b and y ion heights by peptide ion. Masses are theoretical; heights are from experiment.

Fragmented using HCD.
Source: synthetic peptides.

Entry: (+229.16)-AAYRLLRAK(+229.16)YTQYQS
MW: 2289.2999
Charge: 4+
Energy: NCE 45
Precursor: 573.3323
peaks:
106.050[800] [y1]  234.108[185] [y2]  301.207[646] [b1]  346.208[615] [b4(2+)]  358.564[108] [b7(3+)]  372.244[1000] [b2]  402.750[154] [b5(2+)]  459.292[277] [b6(2+)]  501.329[62] [b9(3+)]  535.308[400] [b3]
537.343[261] [b7(2+)]  555.684[123] [b10(3+)]  572.861[477] [b8(2+)]  589.366[815] [b11(3+)]  632.052[354] [b12(3+)]  686.407[123] [b13(3+)]  691.409[108] [b4]  804.493[108] [b5]  883.546[77] [b11(2+)]

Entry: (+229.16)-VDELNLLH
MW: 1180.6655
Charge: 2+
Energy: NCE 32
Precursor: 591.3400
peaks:
156.077[1000] [y1]  269.161[170] [y2]  329.239[30] [b1]  382.245[20] [y3]  444.266[70] [b2]  496.288[10] [y4]  573.308[140] [b3]  686.392[120] [b4]  800.435[600] [b5]  913.519[600] [b6]
1026.603[440] [b7]

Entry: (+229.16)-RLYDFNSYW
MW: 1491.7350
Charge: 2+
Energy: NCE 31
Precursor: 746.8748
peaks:
205.097[410] [y1]  368.160[250] [y2]  386.271[90] [b1]  389.226[620] [b4(2+)]  455.193[20] [y3]  462.761[70] [b5(2+)]  499.355[20] [b2]  519.782[490] [b6(2+)]  563.298[1000] [b7(2+)]  644.830[520] [b8(2+)]
662.419[40] [b3]  777.446[560] [b4]  924.514[130] [b5]  1038.557[290] [b6]  1125.589[530] [b7]  1288.652[240] [b8]

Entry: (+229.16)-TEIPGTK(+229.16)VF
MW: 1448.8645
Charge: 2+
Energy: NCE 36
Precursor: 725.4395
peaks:
331.218[110] [b1]  439.271[10] [y6(2+)]  460.260[740] [b2]  573.345[420] [b3]  593.366[190] [b7(2+)]  622.413[60] [y3]  642.900[120] [b8(2+)]  670.397[30] [b4]  723.460[60] [y4]  727.419[30] [b5]
780.482[80] [y5]  828.466[40] [b6]  877.534[1000] [y6]  990.619[110] [y7]  1119.661[60] [y8]

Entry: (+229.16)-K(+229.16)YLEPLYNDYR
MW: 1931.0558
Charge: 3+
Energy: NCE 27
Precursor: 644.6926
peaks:
175.119[40] [y1]  294.218[20] [b1(2+)]  338.182[1000] [y2]  375.749[40] [b2(2+)]  432.291[80] [b3(2+)]  470.730[20] [y7(2+)]  496.813[320] [b4(2+)]  545.339[40] [b5(2+)]  587.428[10] [b1]  601.881[90] [b6(2+)]
683.413[50] [b7(2+)]  730.315[20] [y5]  740.434[20] [b8(2+)]  797.948[560] [b9(2+)]  879.479[10] [b10(2+)]  940.452[60] [y7]  992.618[30] [b4]  1069.495[10] [y8]

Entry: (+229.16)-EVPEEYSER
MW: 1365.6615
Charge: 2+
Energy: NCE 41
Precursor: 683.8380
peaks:
175.119[560] [y1]  304.162[60] [y2]  359.213[1000] [b1]  391.194[60] [y3]  455.201[50] [y7(2+)]  458.281[610] [b2]  554.257[300] [y4]  555.334[30] [b3]  683.299[300] [y5]  684.377[310] [b4]
812.342[40] [y6]  813.419[400] [b5]  909.395[540] [y7]  976.482[70] [b6]  1008.463[290] [y8]  1063.515[40] [b7]

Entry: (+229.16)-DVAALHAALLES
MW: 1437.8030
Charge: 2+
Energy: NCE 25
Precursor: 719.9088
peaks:
348.177[10] [y3]  418.745[90] [b6(2+)]  454.264[220] [b7(2+)]  461.261[10] [y4]  489.782[710] [b8(2+)]  546.324[1000] [b9(2+)]  586.340[20] [b4]  602.866[530] [b10(2+)]  667.388[820] [b11(2+)]  699.424[70] [b5]
740.394[30] [y7]  836.483[60] [b6]  907.520[30] [b7]  978.557[20] [b8]

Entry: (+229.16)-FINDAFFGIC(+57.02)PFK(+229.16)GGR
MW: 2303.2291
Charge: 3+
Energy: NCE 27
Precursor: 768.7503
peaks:
175.119[230] [y1]  289.162[120] [y3]  377.239[410] [b1]  445.774[240] [y6(2+)]  490.323[190] [b2]  525.789[220] [y7(2+)]  582.331[130] [y8(2+)]  604.366[150] [b3]  610.842[220] [y9(2+)]  684.376[220] [y10(2+)]
719.393[1000] [b4]  790.430[660] [b5]  793.429[980] [y12(2+)]  850.943[90] [y13(2+)]  890.541[470] [y6]  907.964[330] [y14(2+)]  937.498[690] [b6]  964.506[350] [y15(2+)]  1008.544[120] [b13(2+)]  1050.572[550] [y7]
1065.566[240] [b15(2+)]  1084.567[190] [b7]  1141.588[500] [b8]  1163.656[90] [y8]  1220.677[370] [y9]  1254.672[240] [b9]  1367.745[150] [y10]  1514.814[80] [y11]

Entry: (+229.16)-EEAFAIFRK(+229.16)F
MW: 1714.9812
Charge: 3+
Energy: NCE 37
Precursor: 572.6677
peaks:
166.086[30] [y1]  340.226[20] [y3(2+)]  359.213[130] [b1]  413.760[50] [y4(2+)]  470.303[10] [y5(2+)]  488.255[190] [b2]  505.821[50] [y6(2+)]  523.344[420] [y2]  559.292[480] [b3]  579.355[70] [y7(2+)]
597.329[150] [b8(2+)]  614.874[290] [y8(2+)]  679.395[310] [y9(2+)]  706.361[680] [b4]  777.398[1000] [b5]  826.514[50] [y4]  890.482[260] [b6]  939.598[30] [y5]  1010.635[60] [y6]  1037.551[60] [b7]
1157.703[30] [y7]  1228.740[20] [y8]  1357.783[20] [y9]

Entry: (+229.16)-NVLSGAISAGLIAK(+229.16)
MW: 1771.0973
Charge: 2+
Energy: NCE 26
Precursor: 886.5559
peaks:
344.213[300] [b1]  376.276[1000] [y1]  443.282[730] [b2]  447.313[660] [y2]  556.366[780] [b3]  560.397[270] [y3]  643.398[450] [b4]  700.419[250] [b5]  730.502[450] [y5]  771.456[570] [b6]
801.540[230] [y6]  884.540[790] [b7]  888.572[780] [y7]  971.572[440] [b8]  1001.656[340] [y8]  1042.609[190] [b9]  1072.693[160] [y9]  1099.631[90] [b10]  1129.714[350] [y10]  1212.715[320] [b11]
1216.746[700] [y11]  1325.799[360] [b12]  1329.830[490] [y12]  1396.836[310] [b13]  1428.899[150] [y13]

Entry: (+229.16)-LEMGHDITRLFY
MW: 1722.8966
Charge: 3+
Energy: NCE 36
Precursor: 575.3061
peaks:
182.081[70] [y1]  329.150[40] [y2]  343.254[110] [b1]  399.212[120] [b5(2+)]  442.234[10] [y3]  456.726[360] [b6(2+)]  472.297[440] [b2]  513.268[20] [b7(2+)]  532.780[70] [y8(2+)]  563.792[20] [b8(2+)]
598.335[40] [y4]  603.337[280] [b3]  641.842[80] [b9(2+)]  660.359[1000] [b4]  698.384[30] [b10(2+)]  699.382[260] [y5]  771.919[30] [b11(2+)]  797.418[20] [b5]  812.466[450] [y6]  912.445[40] [b6]
927.493[720] [y7]  1064.552[40] [y8]  1121.574[50] [y9]  1252.614[20] [y10]  1381.657[20] [y11]

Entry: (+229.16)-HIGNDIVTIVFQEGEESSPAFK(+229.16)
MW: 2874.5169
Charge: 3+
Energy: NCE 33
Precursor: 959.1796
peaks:
346.221[61] [y4(2+)]  367.229[61] [b1]  376.276[288] [y1]  383.706[197] [b5(2+)]  440.248[288] [b6(2+)]  480.313[61] [b2]  489.782[242] [b7(2+)]  523.344[182] [y2]  540.306[470] [b8(2+)]  594.381[61] [y3]
596.848[167] [b9(2+)]  646.382[258] [b10(2+)]  651.378[15] [b4]  691.434[1000] [y4]  719.916[45] [b11(2+)]  766.405[136] [b5]  778.466[333] [y5]  783.946[30] [b12(2+)]  848.467[76] [b13(2+)]  865.498[348] [y6]
876.978[30] [b14(2+)]  879.489[121] [b6]  941.499[45] [b15(2+)]  978.557[212] [b7]  994.541[197] [y7]  1006.020[30] [b16(2+)]  1079.605[106] [b8]  1123.583[61] [y8]  1180.605[227] [y9]  1192.689[151] [b9]
1291.757[182] [b10]  1309.647[136] [y10]  1437.706[30] [y11]  1438.826[61] [b11]  1584.774[30] [y12]  1683.843[15] [y13]

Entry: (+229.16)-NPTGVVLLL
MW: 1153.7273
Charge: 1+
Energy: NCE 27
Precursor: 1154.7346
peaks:
344.213[350] [b1]  441.266[30] [b2]  542.314[130] [b3]  599.335[110] [b4]  698.403[600] [b5]  797.472[830] [b6]  811.529[230] [y8]  910.556[940] [b7]  1023.640[1000] [b8]